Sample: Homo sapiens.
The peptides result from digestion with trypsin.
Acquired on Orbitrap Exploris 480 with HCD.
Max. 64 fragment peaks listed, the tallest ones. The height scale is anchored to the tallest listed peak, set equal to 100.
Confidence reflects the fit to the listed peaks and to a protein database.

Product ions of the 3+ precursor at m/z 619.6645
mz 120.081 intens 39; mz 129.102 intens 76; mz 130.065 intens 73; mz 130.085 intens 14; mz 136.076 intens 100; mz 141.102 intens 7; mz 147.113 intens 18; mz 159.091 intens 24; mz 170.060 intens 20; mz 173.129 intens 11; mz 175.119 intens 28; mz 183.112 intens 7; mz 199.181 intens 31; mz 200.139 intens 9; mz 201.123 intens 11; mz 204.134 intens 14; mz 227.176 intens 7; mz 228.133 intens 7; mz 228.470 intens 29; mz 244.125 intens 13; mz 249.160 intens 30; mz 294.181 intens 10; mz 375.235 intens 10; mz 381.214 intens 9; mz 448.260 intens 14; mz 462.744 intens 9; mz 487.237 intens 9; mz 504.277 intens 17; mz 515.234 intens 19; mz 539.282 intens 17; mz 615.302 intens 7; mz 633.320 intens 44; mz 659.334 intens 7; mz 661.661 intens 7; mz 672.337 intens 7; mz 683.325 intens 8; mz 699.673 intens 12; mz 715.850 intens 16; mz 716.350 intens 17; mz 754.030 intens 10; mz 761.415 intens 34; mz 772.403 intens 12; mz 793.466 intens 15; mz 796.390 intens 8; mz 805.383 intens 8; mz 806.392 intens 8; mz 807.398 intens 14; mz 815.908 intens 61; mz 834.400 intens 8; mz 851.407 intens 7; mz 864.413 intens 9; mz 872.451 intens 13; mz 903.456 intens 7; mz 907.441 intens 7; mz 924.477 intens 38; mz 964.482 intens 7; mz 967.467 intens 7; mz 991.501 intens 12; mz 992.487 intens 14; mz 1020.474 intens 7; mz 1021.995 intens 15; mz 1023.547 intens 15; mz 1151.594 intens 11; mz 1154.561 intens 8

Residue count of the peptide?
Number of residues: 15.

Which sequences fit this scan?
IISLSHLEMTWTNRR
Probability: 99%

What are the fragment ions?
[(159.091, "imm W"), (175.119, "y1"), (199.181, "a2"), (227.176, "b2"), (672.337, "y10++"), (715.850, "y11++"), (716.350, "y11++ M+1"), (772.403, "y12++"), (807.398, "y13-NH3++"), (815.908, "y13++"), (872.451, "y14++"), (964.482, "y7")]

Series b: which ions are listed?
b2.

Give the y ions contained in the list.
y1, y7, y10, y11, y12, y13 and y14.